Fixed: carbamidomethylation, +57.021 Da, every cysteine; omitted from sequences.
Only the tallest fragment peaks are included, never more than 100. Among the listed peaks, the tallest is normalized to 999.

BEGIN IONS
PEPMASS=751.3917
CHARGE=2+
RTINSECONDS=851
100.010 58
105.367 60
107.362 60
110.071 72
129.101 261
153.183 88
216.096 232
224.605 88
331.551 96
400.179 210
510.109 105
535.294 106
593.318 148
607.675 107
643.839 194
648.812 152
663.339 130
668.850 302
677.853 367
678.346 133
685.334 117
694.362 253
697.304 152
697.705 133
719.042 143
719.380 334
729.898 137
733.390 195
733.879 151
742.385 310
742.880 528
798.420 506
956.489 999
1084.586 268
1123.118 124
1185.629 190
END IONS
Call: NTTTKGTPERLHF (0.99)
Molecular formula: C65H104N20O21 | Calculated monoisotopic mass: 1500.7685 Da | Matched intensity: 56% | Bond coverage: 7 of 12 | Species: Homo sapiens | Observed mass: 1500.769 Da | Order not shown by the fragments: G6-T7, P8-H12
Peak assignments: 110.07 is imm. H | 216.10 is b2 | 400.18 is b4-H2O | 593.32 is y10²⁺ | 643.84 is y11²⁺ | 668.85 is b12²⁺ | 694.36 is y12²⁺ | 742.39 is prec-H2O²⁺ | 742.88 is prec-NH3²⁺ | 798.42 is y6 | 956.49 is y8 | 1084.59 is y9 | 1185.63 is y10

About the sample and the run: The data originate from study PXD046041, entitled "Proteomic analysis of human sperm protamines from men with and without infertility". Taxon: Homo sapiens. Experimental condition: material: sperm; extract: acid-extracted protamines, gel bands of protamine 1 and 2. Proteolysis: chymotrypsin. MS/MS acquired on Orbitrap Fusion Lumos.